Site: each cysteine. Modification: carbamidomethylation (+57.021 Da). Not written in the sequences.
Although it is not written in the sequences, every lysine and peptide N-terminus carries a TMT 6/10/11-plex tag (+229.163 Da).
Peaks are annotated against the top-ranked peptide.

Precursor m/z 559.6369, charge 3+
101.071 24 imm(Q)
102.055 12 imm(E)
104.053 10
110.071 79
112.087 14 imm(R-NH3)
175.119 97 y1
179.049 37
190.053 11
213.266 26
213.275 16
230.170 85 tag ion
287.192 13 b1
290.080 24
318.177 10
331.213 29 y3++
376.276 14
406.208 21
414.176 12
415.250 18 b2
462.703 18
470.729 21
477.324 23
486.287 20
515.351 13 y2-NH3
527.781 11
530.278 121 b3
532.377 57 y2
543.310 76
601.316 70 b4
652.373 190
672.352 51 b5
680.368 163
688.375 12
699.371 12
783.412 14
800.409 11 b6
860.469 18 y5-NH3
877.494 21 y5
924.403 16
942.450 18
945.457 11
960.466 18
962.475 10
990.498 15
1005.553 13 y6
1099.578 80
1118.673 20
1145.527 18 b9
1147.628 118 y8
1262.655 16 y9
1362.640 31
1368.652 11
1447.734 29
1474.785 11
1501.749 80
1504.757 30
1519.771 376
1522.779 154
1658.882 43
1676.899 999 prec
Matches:
1. GQDAAQSEEKR (high, 99%)
Modified residues: only the fixed ones
Elemental formula: C63[13C]8H119N19[15N]2O25
Monoisotopic mass: 1675.8895 Da
Error: -0.4 ppm
Protein: Cornulin (CRNN, Q9UBG3)
Protein's organism: Homo sapiens
Specificity: one end was not made by the enzyme
Residues the ladder does not order: S7-E8

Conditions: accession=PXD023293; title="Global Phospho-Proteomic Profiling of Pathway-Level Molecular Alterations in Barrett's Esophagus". Organism of origin: Homo sapiens. The peptides result from digestion with trypsin. Spectra from Q Exactive HF-X. Fragments with a clear isotope pattern were recalculated as singly charged ions.